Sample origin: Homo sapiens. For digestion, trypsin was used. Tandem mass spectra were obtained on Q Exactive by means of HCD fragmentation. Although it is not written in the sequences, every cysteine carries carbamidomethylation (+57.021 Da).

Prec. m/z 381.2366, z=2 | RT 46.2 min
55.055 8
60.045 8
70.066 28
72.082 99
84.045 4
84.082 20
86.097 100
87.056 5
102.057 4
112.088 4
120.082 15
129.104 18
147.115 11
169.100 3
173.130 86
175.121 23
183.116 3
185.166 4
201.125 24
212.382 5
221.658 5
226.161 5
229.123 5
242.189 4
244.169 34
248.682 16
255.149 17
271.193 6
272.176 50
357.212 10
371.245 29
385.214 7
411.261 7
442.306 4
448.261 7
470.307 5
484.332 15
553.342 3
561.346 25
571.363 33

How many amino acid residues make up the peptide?
The peptide has 7 residues.

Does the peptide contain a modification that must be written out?
No modifications to list.

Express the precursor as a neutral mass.
760.459 Da, calculated as (m/z − 1.00728) × 2.

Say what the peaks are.
immonium L/I at 86.097, a2+ at 173.130, y2+ at 244.169, immonium P at 70.066, y5+ at 561.346, b2+ at 201.125, immonium K-NH3 at 84.082, y1-H2O+ at 129.104, immonium F at 120.082, y1+ at 147.115, a1+ at 60.045, y4+ at 448.261, b2-H2O+ at 183.116

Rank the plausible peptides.
1. SILGFPK 0.95